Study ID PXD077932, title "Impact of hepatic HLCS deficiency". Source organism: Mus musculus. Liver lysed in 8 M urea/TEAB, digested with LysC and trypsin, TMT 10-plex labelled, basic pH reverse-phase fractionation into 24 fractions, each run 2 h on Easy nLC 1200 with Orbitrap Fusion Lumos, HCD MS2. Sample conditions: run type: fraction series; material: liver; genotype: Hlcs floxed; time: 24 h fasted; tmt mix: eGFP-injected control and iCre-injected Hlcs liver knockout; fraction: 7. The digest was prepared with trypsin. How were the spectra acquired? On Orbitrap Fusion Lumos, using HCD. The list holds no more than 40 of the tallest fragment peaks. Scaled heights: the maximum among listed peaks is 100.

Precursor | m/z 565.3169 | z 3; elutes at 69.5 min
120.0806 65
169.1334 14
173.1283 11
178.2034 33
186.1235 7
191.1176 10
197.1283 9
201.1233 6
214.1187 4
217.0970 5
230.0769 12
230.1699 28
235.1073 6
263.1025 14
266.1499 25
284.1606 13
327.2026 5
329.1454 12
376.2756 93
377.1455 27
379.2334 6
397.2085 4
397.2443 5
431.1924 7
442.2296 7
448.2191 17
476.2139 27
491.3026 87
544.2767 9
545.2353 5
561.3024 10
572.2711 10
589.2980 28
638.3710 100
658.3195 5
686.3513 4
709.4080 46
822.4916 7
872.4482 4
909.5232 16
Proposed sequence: FDNVLPVSLAFDK(tmt) (0.99)
PTMs: a TMT 6/10/11-plex tag on K13; Calculated monoisotopic mass: 1692.9290 Da; Share of listed intensity explained: 89%; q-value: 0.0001; Source protein: Ubiquitin-like modifier-activating enzyme ATG7 (Atg7, Q9D906); Residues: 628-640; Species: Mus musculus; Neutral mass: 1692.929 Da; Order taken from the database: F1-D2
Fragment assignments: y3 at 638.3710; y1 at 376.2756; y2 at 491.3026; imm. F at 120.0806; y4 at 709.4080; cleaved tag at 230.1699; b5 at 589.2980; b3 at 377.1455; b4 at 476.2139; int PVS-18 at 266.1499; a4 at 448.2191; y6 at 909.5232; int PV-28 at 169.1334; b2 at 263.1025; int PVS at 284.1606; int DNV at 329.1454; int DN at 230.0769; int SL-28 at 173.1283; a5 at 561.3024; b5-17 at 572.2711; int PV at 197.1283; int DNVL at 442.2296; int NV-28 at 186.1235; y5 at 822.4916; a2 at 235.1073; int SL at 201.1233; int LPVS at 397.2443; int NVL at 327.2026; int NV at 214.1187; b8 at 872.4482; b6 at 686.3513